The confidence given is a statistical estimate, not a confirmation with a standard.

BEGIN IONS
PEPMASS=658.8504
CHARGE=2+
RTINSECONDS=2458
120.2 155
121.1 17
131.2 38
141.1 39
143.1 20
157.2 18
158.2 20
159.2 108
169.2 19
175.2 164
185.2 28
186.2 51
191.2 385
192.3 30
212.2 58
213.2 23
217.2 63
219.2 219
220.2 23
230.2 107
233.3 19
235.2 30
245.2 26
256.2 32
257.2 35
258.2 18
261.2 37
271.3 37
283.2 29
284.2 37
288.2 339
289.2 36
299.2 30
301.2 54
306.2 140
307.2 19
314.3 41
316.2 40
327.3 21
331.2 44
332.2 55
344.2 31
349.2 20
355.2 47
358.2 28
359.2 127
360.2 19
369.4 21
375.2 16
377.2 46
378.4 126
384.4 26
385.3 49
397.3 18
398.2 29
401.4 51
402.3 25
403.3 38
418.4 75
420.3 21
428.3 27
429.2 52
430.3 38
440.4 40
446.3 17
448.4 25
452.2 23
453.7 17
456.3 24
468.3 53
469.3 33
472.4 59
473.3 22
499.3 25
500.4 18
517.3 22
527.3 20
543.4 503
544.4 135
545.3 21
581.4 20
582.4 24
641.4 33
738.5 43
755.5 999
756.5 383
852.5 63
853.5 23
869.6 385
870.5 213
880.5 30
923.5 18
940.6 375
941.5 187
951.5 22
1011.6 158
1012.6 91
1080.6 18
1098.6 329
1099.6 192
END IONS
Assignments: 755.5 -> y7; 543.4 -> y5; 869.6 -> y8; 191.2 -> a2; 756.5 -> y7 iso1; 940.6 -> y9; 288.2 -> y2; 1098.6 -> y11; 219.2 -> b2; 870.5 -> y8 iso1; 1099.6 -> y11 iso1; 941.5 -> y9 iso1; 175.2 -> y1; 1011.6 -> y10; 120.2 -> imm F; 306.2 -> b3; 544.4 -> y5 iso1; 359.2 -> b4-H2O; 378.4 -> y7++; 1012.6 -> y10 iso1; 852.5 -> y8-NH3; 472.4 -> y4; 401.4 -> y3; 377.2 -> b4; 738.5 -> y7-NH3; 271.3 -> y2-NH3; 448.4 -> b5; 853.5 -> y8-NH3 iso1; 473.3 -> y4 iso1; 420.3 -> a5; 349.2 -> a4; 360.2 -> b4-H2O iso1; 1080.6 -> y11-H2O
Matches:
- AFSAANPDAALIR: 99%
Precursor mass error: -1.7 ppm
Intensity explained: 73%
Observed mass: 1315.686 Da

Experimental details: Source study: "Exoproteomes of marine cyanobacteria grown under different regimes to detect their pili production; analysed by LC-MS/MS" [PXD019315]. Origin (species): Synechococcus sp. Sample details: strain: WH7803; genotype: wild type; medium: ASW medium. Digested with trypsin. Instrument used: Orbitrap Fusion. Fragmentation used: HCD. Low-resolution MS/MS; allow 0.5 m/z on fragment masses.